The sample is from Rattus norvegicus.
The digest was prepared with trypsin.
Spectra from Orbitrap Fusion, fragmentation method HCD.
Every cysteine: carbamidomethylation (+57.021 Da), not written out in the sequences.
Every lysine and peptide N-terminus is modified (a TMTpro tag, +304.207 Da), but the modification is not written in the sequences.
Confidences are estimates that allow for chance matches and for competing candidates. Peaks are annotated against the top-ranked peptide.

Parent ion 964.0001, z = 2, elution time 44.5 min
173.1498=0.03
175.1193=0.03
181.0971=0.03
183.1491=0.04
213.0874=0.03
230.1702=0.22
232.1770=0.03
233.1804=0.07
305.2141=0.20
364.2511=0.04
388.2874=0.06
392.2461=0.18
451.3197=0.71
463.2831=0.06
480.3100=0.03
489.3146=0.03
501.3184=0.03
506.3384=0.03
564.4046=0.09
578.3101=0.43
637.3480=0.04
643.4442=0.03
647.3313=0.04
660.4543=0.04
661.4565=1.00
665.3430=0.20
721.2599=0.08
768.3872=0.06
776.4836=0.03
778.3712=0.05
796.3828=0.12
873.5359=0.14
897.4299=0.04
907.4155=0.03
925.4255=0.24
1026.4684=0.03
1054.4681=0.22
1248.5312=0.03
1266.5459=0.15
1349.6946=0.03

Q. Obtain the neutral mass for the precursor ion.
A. The m/z less the proton mass (1.00728), all multiplied by 2, is 1925.986 Da.

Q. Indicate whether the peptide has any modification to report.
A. Nope.

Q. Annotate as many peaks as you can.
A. 213.09 is internal PD, 305.21 is intact tag, 364.25 is a1, 392.25 is b1, 451.32 is y1, 463.28 is b2, 564.40 is y2, 578.31 is b3, 637.35 is a4, 643.44 is y3-H2O, 647.33 is b4-H2O, 661.46 is y3, 665.34 is b4, 768.39 is y11++, 776.48 is y4, 778.37 is b5-H2O, 796.38 is b5, 873.54 is y5, 897.43 is a6, 907.42 is b6-H2O, 925.43 is b6, 1026.47 is a7, 1054.47 is b7, 1248.53 is b9-H2O, 1266.55 is b9, 1349.69 is y9

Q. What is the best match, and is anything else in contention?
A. SADSMEEPDPLK
ID confidence: secure
Alternative assignments: n/a

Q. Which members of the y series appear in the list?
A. y1, y2, y3, y4, y5, y9 and y11.

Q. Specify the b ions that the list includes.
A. b1, b2, b3, b4, b5, b6, b7 and b9.

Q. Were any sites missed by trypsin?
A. No missed sites.

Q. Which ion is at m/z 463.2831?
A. m/z 463.2831 is b2: the first 2 residues (SA), charge 1+.